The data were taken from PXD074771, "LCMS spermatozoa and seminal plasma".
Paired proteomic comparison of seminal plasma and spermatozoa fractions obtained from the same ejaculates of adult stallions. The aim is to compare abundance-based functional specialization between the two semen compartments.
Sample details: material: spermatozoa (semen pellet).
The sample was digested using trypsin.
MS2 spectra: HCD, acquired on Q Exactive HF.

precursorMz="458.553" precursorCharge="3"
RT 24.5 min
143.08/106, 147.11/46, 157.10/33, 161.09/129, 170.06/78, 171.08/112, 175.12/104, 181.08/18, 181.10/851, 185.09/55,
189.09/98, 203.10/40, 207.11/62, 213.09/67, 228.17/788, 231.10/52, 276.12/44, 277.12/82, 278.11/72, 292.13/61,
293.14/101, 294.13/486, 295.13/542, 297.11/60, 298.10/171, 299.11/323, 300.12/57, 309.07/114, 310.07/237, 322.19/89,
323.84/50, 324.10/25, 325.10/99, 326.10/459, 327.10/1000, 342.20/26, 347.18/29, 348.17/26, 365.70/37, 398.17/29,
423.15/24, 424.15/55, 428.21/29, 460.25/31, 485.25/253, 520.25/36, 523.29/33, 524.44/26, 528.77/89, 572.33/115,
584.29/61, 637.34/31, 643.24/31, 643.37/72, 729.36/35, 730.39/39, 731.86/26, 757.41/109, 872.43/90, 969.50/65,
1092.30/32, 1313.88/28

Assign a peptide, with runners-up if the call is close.
STESPDNALHFR
Certainty: 99%
Lower-ranked matches: none in contention

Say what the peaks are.
485.25: y8²⁺ | 161.09: a2 | 572.33: y4 | 171.08: b2-H2O | 757.41: y6 | 175.12: y1 | 189.09: b2 | 872.43: y7 | 528.77: y9²⁺ | 322.19: y2 | 643.37: y5 | 969.50: y8 | 584.29: y10-H2O²⁺ | 300.12: b3-H2O | 520.25: y9-NH3²⁺ | 428.21: y7-NH3²⁺

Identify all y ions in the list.
y1, y2, y4, y5, y6, y7, y8 and y9.

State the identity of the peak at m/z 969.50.
m/z 969.50 is identified as y8, representing the last 8 residues (PDNALHFR), charge 1+.